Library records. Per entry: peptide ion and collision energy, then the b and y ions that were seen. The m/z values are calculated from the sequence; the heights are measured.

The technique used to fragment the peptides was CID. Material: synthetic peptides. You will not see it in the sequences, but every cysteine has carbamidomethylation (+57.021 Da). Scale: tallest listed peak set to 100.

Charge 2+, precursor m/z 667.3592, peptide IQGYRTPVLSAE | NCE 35
(219.098, 10) [y2] (242.150, 15) [b2] (299.171, 5) [b3]
(306.130, 19) [y3] (360.195, 2) [b6++] (408.722, 2) [b7++]
(419.214, 25) [y4] (436.745, 3) [y8++] (458.256, 24) [b8++]
(462.235, 5) [b4] (514.798, 20) [b9++] (518.282, 6) [y5]
(558.314, 57) [b10++] (593.833, 100) [b11++] (610.817, 27) [y11++]
(615.335, 62) [y6] (618.336, 25) [b5] (716.383, 11) [y7]
(719.383, 23) [b6] (816.436, 7) [b7] (872.484, 10) [y8]
(915.505, 60) [b8] (1028.589, 99) [b9] (1035.547, 6) [y9]
(1092.568, 62) [y10] (1115.621, 26) [b10] (1186.658, 5) [b11]
(1220.627, 2) [y11]

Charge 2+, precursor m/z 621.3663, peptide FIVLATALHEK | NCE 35
(261.160, 46) [b2] (276.155, 8) [y2] (360.228, 39) [b3]
(385.214, 4) [y7++] (413.214, 16) [y3] (441.756, 6) [y8++]
(473.312, 11) [b4] (483.792, 2) [b9++] (491.290, 70) [y9++]
(526.298, 25) [y4] (544.349, 16) [b5] (548.313, 7) [b10++]
(597.336, 29) [y5] (645.397, 5) [b6] (698.383, 70) [y6]
(716.434, 7) [b7] (769.420, 100) [y7] (829.518, 6) [b8]
(882.504, 90) [y8] (966.577, 19) [b9] (981.573, 87) [y9]
(1094.657, 3) [y10] (1095.620, 11) [b10]

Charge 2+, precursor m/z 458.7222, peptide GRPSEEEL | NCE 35
(132.102, 7) [y1] (214.130, 37) [b2] (261.145, 12) [y2]
(328.654, 4) [b6++] (390.187, 7) [y3] (393.175, 100) [b7++]
(398.215, 3) [b4] (430.211, 1) [y7++] (527.257, 16) [b5]
(656.300, 40) [b6] (703.314, 51) [y6] (785.342, 97) [b7]

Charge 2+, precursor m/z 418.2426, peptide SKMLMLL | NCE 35
(132.102, 19) [y1] (216.134, 24) [b2] (245.186, 47) [y2]
(347.175, 6) [b3] (352.695, 24) [b6++] (374.727, 4) [y6++]
(376.226, 56) [y3] (460.259, 59) [b4] (489.311, 8) [y4]
(591.299, 50) [b5] (620.351, 38) [y5] (704.383, 100) [b6]

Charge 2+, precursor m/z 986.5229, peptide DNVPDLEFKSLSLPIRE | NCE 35
(304.162, 2) [y2] (329.146, 3) [b3] (514.298, 48) [y4]
(595.351, 2) [y10++] (627.382, 15) [y5] (654.309, 3) [b6]
(714.414, 32) [y6] (716.414, 17) [y12++] (773.927, 2) [y13++]
(783.352, 9) [b7] (822.454, 100) [y14++] (827.499, 20) [y7]
(871.988, 24) [y15++] (912.996, 21) [b16++] (914.531, 70) [y8]
(929.009, 79) [y16++] (930.420, 32) [b8] (1042.625, 26) [y9]
(1058.515, 2) [b9] (1145.547, 5) [b10] (1189.694, 42) [y10]
(1258.631, 6) [b11] (1318.737, 20) [y11] (1345.663, 3) [b12]
(1431.821, 14) [y12] (1458.747, 9) [b13] (1546.848, 5) [y13]
(1643.900, 35) [y14]

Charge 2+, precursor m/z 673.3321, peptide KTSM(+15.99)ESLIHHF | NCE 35
(230.150, 2) [b2] (297.134, 2) [b5++] (303.145, 36) [y2]
(397.192, 2) [b7++] (440.204, 18) [y3] (441.727, 2) [y7++]
(453.734, 2) [b8++] (464.217, 2) [b4] (515.245, 6) [y8++]
(522.263, 10) [b9++] (553.288, 12) [y4] (558.761, 29) [y9++]
(590.793, 100) [b10++] (593.260, 6) [b5] (609.285, 56) [y10++]
(666.372, 5) [y5] (680.292, 1) [b6] (753.404, 11) [y6]
(793.376, 7) [b7] (882.447, 8) [y7] (906.460, 31) [b8]
(1029.482, 5) [y8] (1043.519, 67) [b9] (1116.514, 10) [y9]
(1217.562, 14) [y10]

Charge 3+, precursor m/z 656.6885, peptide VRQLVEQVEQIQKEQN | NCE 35
(261.119, 3) [y2] (384.235, 1) [b3] (390.162, 2) [y3]
(427.248, 2) [b7++] (476.782, 7) [b8++] (497.319, 1) [b4]
(508.754, 2) [y8++] (518.257, 10) [y4] (541.304, 8) [b9++]
(558.288, 2) [y9++] (596.388, 6) [b5] (605.333, 8) [b10++]
(646.315, 8) [y5] (661.875, 7) [b11++] (725.904, 31) [b12++]
(759.400, 3) [y6] (789.952, 19) [b13++] (853.489, 4) [b7]
(854.473, 46) [b14++] (887.458, 2) [y7] (918.502, 100) [b15++]
(952.557, 4) [b8] (1016.501, 1) [y8] (1081.600, 2) [b9]
(1209.659, 2) [b10]

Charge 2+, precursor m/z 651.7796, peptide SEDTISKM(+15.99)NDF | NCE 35
(217.082, 7) [b2] (281.113, 5) [y2] (332.109, 8) [b3]
(395.156, 3) [y3] (433.157, 14) [b4] (486.229, 6) [y8++]
(511.727, 9) [b9++] (542.192, 8) [y4] (543.742, 6) [y9++]
(546.241, 27) [b5] (569.240, 100) [b10++] (608.264, 7) [y10++]
(633.273, 16) [b6] (670.286, 15) [y5] (757.319, 78) [y6]
(761.368, 4) [b7] (870.403, 14) [y7] (908.403, 8) [b8]
(971.450, 8) [y8] (1022.446, 8) [b9] (1086.477, 13) [y9]
(1137.473, 5) [b10]

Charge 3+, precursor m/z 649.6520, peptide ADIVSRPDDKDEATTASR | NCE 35
(262.151, 3) [y2] (300.155, 9) [b3] (333.188, 4) [y3]
(399.224, 5) [b4] (434.236, 16) [y4] (489.746, 31) [y9++]
(535.283, 45) [y5] (547.260, 80) [y10++] (549.283, 3) [b10++]
(604.773, 5) [y11++] (606.321, 70) [y6] (642.357, 23) [b6]
(671.318, 16) [b12++] (706.836, 12) [b13++] (731.350, 12) [y13++]
(735.363, 39) [y7] (739.410, 1) [b7] (757.360, 7) [b14++]
(774.866, 96) [y14++] (807.884, 3) [b15++] (824.400, 100) [y15++]
(843.402, 1) [b16++] (850.390, 45) [y8] (854.437, 59) [b8]
(880.942, 34) [y16++] (938.456, 7) [y17++] (969.464, 18) [b9]
(978.485, 5) [y9] (1093.512, 3) [y10] (1097.559, 5) [b10]

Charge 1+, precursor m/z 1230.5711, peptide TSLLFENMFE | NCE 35
(415.255, 2) [b4] (540.212, 4) [y4] (562.324, 3) [b5]
(669.255, 17) [y5] (691.366, 10) [b6] (805.409, 16) [b7]
(816.323, 17) [y6] (929.407, 14) [y7] (936.450, 100) [b8]
(1042.491, 13) [y8] (1083.518, 84) [b9]

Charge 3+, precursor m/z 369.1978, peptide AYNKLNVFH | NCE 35
(156.077, 1) [y1] (235.108, 9) [b2] (303.145, 1) [y2]
(379.221, 2) [y6++] (402.214, 2) [y3] (436.243, 100) [y7++]
(516.257, 2) [y4] (517.775, 13) [y8++] (629.341, 1) [y5]